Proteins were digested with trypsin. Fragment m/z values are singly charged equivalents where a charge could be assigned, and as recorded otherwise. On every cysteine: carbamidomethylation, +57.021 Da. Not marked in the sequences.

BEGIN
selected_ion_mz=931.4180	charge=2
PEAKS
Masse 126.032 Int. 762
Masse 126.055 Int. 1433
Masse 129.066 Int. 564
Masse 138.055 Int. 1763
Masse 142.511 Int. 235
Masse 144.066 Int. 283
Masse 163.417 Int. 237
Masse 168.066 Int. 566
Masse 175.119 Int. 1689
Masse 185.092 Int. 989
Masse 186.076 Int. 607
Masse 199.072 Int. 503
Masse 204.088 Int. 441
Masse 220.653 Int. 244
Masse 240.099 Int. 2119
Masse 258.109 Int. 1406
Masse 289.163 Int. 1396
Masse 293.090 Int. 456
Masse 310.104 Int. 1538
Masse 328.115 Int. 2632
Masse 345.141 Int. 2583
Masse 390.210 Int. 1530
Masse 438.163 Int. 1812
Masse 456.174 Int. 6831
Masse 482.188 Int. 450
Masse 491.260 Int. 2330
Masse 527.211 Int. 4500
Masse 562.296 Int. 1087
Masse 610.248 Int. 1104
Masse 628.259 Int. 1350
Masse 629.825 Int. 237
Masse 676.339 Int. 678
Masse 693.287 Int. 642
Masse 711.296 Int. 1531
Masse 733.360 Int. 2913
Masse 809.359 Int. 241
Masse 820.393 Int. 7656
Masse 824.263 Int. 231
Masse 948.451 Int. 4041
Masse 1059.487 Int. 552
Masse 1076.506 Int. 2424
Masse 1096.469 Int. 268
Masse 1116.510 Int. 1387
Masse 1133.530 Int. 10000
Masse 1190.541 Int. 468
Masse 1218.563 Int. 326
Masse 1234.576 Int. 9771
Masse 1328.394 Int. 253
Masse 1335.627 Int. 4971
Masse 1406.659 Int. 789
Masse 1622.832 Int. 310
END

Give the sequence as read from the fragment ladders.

Neutral precursor mass: 1860.821 Da, from m/z 931.4180 at charge 2+.

Series: y; read from: C-terminus; start: water plus a proton (19.018):
y1 175.119: +156.101 = R
y2 289.163: +114.044 = N
y3 390.210: +101.047 = T
y4 491.260: +101.050 = T
y5 562.296: +71.036 = A
y6 676.339: +114.043 = N
y7 733.360: +57.021 = G
y8 820.393: +87.033 = S
y9 948.451: +128.058 = Q
y10 1076.506: +128.055 = Q
y11 1133.530: +57.024 = G
y12 1234.576: +101.046 = T
y13 1335.627: +101.051 = T
y14 1406.659: +71.032 = A
Intact peptide (MH+) less the final y ion: 455.17 = residues left unassigned

b ladder (N-terminus first), start = proton (1.007):
b 199.072: +198.065 = residues left unassigned
b 328.115: +129.043 = E
b 456.174: +128.059 = Q
b 527.211: +71.037 = A
b 628.259: +101.048 = T

Sequence with mass gaps: <gap 198.065>EQATTGQQSGNATTNR.

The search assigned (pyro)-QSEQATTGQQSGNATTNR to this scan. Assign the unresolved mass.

Gap 198.065 -> (pyro)-QS (198.064)
Calculated mass 1860.820 Da; observed 1860.821 Da.

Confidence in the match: 0.99
Explained peaks:
175.119 y1
199.072 b2
240.099 internal EQ-H2O
258.109 internal EQ
289.163 y2
310.104 b3-H2O
328.115 b3
345.141 internal SEQ
390.210 y3
438.163 b4-H2O
456.174 b4
491.260 y4
527.211 b5
562.296 y5
610.248 b6-H2O
628.259 b6
676.339 y6
711.296 b7-H2O
733.360 y7
820.393 y8
948.451 y9
1059.487 y10-NH3
1076.506 y10
1116.510 y11-NH3
1133.530 y11
1234.576 y12
1335.627 y13
1406.659 y14